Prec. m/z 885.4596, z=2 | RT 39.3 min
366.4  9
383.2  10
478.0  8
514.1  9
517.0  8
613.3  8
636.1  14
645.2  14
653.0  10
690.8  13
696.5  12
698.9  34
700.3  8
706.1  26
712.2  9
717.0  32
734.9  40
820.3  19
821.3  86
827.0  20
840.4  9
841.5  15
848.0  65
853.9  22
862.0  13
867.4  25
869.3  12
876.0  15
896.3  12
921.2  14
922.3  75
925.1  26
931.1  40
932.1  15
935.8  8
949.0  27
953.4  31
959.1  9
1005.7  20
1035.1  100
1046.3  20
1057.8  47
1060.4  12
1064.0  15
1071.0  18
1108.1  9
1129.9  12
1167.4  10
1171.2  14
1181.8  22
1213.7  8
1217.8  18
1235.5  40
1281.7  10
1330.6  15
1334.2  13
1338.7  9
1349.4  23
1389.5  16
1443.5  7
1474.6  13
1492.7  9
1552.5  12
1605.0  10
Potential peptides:
- NYASVTVLTDPIDYAK	secure
Modified residues: none; Chemical formula: C80H124N18O27; From protein: Bifunctional purine biosynthesis protein PurH (purH, A0A2T5III6); Position in protein: 136-151; Order not fixed by the main ion series: N1-Y2, A3-V5, P11-D13, A15-K16
Fragment matches: 706.1 (y6), 821.3 (y7), 922.3 (y8), 1035.1 (y9), 1235.5 (y11), 1492.7 (y14), 636.1 (b6), 848.0 (b8), 1389.5 (b13), 1552.5 (b14), 478.0 (y4-H2O), 1474.6 (y14-H2O), 517.0 (b5-H2O), 717.0 (b7-H2O), 1046.3 (b10-H2O)

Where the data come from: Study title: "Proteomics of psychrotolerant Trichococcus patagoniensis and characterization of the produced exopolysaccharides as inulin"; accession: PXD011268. Taxon: Trichococcus patagoniensis. The study examines cold adaptation in the psychrotolerant bacterium Trichococcus patagoniensis, which grows best at 30 °C but can grow below 0 °C and produces exopolysaccharide in the cold. Proteomes of cells grown at 0 °C and 30 °C were compared in quadruplicate cultures. Each sample was split into 4 gel slices, and the exopolysaccharide was characterised. Sample conditions: strain: DSM 18806T; material: cells; treatment: growth at 30 °C; extract: French press lysate, in-gel tryptic digest; fraction: gel slice b. Digestion protease: trypsin. Spectra were acquired by CID fragmentation; the instrument was LTQ Orbitrap. MS2 resolution: low (0.5 m/z tolerance).